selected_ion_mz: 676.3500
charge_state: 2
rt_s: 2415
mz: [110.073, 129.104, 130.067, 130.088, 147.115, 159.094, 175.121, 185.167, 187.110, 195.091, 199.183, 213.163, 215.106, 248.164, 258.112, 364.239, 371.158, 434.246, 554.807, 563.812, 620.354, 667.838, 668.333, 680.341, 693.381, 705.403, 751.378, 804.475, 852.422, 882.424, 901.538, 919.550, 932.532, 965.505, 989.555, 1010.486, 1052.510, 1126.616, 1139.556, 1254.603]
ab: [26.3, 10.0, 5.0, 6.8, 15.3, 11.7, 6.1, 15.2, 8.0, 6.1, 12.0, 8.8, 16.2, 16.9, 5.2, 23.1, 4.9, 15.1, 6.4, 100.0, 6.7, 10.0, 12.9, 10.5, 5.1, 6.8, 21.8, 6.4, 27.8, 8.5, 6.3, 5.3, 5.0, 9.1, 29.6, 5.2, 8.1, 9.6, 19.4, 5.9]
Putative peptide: IVEQMAN(deam)GVYAR
Certainty: 80%
Other candidates: none of these (prob. 20%)
Neutral mass: 1350.685 Da
Labelled peaks:
175.121	y1+
185.167	a2+
213.163	b2+
667.838	precursor-NH3++
680.341	y6+
751.378	y7+
882.424	y8+
1010.486	y9+

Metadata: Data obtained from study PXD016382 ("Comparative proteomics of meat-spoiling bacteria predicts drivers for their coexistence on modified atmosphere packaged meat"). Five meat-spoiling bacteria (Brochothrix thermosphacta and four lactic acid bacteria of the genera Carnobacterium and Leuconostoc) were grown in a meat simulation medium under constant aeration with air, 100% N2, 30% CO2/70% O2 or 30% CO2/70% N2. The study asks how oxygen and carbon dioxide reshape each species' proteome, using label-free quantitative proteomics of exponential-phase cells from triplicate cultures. Sample details: material: bacterial cells; medium: meat simulation medium; time: exponential growth phase. Digestion protease: trypsin. The spectra come from Q Exactive HF-X, and fragmentation was by HCD.